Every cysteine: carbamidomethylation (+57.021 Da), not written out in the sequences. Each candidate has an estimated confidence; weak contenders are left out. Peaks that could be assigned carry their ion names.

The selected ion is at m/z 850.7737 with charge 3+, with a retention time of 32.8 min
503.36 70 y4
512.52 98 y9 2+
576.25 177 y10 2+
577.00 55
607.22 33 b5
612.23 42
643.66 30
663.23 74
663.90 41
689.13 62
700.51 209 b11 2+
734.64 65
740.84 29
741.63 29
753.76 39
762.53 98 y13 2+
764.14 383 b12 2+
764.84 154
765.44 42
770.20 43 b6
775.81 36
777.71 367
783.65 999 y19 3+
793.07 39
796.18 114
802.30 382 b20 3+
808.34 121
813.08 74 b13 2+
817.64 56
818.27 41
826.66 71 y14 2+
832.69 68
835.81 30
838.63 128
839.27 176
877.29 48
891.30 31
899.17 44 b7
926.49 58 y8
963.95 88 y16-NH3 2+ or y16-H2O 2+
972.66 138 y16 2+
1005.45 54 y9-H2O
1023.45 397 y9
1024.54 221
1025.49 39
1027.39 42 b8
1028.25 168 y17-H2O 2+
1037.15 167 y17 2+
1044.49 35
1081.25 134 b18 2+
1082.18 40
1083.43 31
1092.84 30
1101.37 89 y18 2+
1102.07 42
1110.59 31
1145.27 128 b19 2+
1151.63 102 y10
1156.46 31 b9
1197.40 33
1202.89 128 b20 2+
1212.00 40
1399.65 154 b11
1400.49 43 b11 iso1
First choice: SDFKEYEKEQDKPPNLVLKDK
Est. probability: 99%
PTMs: none | Calculated mass: 2549.3013 Da | Precursor mass error: -0.8 ppm | Cleavages seen: 15 of 20 | Observed mass: 2549.299 Da

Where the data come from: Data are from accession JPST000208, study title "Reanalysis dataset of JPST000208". Sample: Homo sapiens. Sample details: material: cultured cells; health: colorectal cancer; mixed cell lines: SW480 (non-metastatic) and SW620 (metastatic). Cleavage enzyme: trypsin. The mass spectrometer used for acquisition was LTQ Orbitrap Velos. Low-resolution MS/MS; allow 0.5 m/z on fragment masses.